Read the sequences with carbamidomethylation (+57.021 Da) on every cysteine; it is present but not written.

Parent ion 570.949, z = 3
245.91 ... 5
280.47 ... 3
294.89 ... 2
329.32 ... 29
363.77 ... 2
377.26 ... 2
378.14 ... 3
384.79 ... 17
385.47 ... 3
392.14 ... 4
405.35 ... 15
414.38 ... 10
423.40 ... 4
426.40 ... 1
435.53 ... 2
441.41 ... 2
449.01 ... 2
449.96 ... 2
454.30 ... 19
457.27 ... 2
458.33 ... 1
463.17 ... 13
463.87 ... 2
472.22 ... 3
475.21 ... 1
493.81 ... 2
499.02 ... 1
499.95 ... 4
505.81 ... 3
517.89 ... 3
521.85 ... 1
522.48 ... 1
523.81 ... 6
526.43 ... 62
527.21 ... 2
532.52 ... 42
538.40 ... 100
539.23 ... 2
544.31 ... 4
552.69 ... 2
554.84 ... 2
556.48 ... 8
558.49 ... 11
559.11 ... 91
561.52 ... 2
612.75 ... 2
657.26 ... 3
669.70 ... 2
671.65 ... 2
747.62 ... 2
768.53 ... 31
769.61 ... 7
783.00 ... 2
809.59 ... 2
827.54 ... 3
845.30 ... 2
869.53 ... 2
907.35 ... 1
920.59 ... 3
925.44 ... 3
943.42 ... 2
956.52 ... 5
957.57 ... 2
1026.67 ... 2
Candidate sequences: {"HRT[Phospho]LS[Phospho]STPLALVGAK": 0.98}
Elemental formula: C68H121N21O26P2
Share of listed intensity explained: 42%
Bond coverage: 5 of 14
Precursor neutral mass: 1709.825 Da
Matched peaks:
- p-H3PO4(3+), 538.40
- y8, 768.53
- b5-H3PO4(2+), 329.32
- y8(2+), 384.79
- b7-H2O(2+), 463.17
- y6, 558.49
- y8 isotope, 769.61
- y10, 956.52
- b4-H3PO4(2+), 245.91
- b7-H3PO4(2+), 423.40
- b7-H2O, 925.44
- b5(2+), 378.14
- b5-H3PO4, 657.26
- y7, 671.65
- y10 isotope, 957.57
- b3-H2O, 457.27
- y9, 869.53

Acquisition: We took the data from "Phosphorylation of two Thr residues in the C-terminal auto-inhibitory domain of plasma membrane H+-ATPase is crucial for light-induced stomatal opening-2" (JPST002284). The sample was obtained from Arabidopsis thaliana. Experimental condition: material: guard cell protoplasts; extract: phosphopeptide enrichment (HAMMOC titania). Proteins were proteolysed with trypsin. The instrument in this experiment was LTQ Orbitrap. Fragments were measured at unit resolution, so match them within 0.5 m/z.